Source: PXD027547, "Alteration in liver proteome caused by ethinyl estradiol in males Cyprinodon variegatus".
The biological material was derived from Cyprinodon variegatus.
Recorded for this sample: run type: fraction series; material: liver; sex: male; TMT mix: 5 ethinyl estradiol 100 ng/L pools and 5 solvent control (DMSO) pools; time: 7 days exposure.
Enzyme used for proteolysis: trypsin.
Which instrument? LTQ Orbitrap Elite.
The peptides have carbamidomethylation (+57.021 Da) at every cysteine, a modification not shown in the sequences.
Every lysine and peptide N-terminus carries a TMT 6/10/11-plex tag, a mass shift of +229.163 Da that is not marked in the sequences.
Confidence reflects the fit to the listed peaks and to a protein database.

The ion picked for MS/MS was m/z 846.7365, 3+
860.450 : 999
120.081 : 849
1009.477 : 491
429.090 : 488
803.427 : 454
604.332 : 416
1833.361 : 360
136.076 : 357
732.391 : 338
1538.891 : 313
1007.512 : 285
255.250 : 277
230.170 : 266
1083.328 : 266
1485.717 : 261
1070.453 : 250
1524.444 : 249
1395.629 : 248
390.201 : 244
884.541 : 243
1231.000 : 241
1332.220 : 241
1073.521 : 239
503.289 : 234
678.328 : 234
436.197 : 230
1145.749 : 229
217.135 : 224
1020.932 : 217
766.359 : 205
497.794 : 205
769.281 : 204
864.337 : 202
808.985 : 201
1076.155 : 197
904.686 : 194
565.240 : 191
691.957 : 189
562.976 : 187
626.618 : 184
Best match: CLTQAGFTGSYNPFSLETCR, 99%
Elemental formula: C107[13C]4H169N28[15N]O35S2 | Calculated monoisotopic mass: 2537.1882 Da | Error: -0.2 ppm | Share of listed intensity explained: 47% | Protein's organism: Cyprinodon variegatus
Peaks accounted for:
120.08 → immonium F
136.08 → immonium Y
230.17 → whole tag
390.20 → b1
436.20 → y3
503.29 → b2
565.24 → y4
604.33 → b3
678.33 → y5
732.39 → b4
803.43 → b5
860.45 → b6
1007.51 → b7
1009.48 → y8